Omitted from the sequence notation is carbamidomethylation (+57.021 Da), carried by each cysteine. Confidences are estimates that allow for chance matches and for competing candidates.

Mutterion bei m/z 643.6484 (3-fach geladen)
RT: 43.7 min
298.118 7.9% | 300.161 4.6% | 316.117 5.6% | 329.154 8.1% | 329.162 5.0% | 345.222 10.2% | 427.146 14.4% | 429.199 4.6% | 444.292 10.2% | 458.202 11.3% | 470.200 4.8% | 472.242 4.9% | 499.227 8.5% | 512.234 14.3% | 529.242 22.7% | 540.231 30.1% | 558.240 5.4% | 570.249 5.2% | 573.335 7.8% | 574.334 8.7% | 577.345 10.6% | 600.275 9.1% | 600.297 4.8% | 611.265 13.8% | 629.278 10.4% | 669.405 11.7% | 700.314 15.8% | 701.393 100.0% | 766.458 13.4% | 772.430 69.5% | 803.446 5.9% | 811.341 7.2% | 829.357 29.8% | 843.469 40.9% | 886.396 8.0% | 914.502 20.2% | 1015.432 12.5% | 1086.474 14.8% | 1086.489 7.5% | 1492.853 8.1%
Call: EAEDLAAEWAAAGAEVVAR (prob. 0.99)
Modified residues: none
Molecular formula: C83H129N23O30
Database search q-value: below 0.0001
Precursor neutral mass: 1927.923 Da
Fragment assignments: 701.393 is y7, 772.430 is y8, 843.469 is y9, 540.231 is b5-H2O, 829.357 is b8, 914.502 is y10, 700.314 is b7, 1086.474 is b10, 427.146 is b4-H2O, 611.265 is b6-H2O, 1015.432 is b9, 458.202 is int. AAEW, 629.278 is b6, 345.222 is y3, 444.292 is y4, 573.335 is y5, 811.341 is b8-H2O, 558.240 is b5, 329.162 is int. WAA, 429.199 is int. AEDL

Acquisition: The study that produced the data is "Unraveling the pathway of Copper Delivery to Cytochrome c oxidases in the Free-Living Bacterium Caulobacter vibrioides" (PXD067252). Organism: Caulobacter vibrioides NA1000. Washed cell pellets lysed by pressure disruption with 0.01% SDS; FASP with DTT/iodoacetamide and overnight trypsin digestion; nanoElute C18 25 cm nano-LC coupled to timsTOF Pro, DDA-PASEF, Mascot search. Recorded for this sample: strain: NA1000; material: whole cells. Digestion protease: trypsin. For these measurements the instrument was timsTOF Pro.